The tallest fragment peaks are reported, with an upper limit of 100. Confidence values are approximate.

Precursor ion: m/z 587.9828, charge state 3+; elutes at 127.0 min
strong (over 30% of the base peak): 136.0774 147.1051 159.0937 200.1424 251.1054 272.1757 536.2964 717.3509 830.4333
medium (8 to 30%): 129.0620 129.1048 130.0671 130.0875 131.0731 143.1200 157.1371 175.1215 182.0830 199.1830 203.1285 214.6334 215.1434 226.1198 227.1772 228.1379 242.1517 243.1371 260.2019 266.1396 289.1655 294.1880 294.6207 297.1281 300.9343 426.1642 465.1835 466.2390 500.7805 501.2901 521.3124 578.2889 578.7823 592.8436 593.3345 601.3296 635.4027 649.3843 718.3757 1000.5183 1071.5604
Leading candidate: DYWLLAGIINHGYAR
Certainty: high, 99%
Calculated monoisotopic mass: 1760.8998 Da
Intensity explained: 41%
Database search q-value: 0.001
From protein: Chromodomain-helicase-DNA-binding protein 4 (CHD4, Q14839)
Position in protein: 1734-1748
Species: Homo sapiens
Observed mass: 1760.927 Da
Explained peaks: 175.1215 (y1) | 466.2390 (y4) | 717.3509 (y6) | 830.4333 (y7) | 500.7805 (y9 2+) | 1071.5604 (y10) | 536.2964 (y10 2+) | 592.8436 (y11 2+) | 649.3843 (y12 2+) | 465.1835 (b3) | 251.1054 (a2) | 242.1517 (internal-LAG) | 136.0774 (imm. Y) | 159.0937 (imm. W)

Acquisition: Species of origin: Homo sapiens. Experimental condition: strain: HK-2; material: cells; treatment: sodium oxalate. Protease: trypsin. Mass spectrometer: Q Exactive. Fragmentation method: HCD.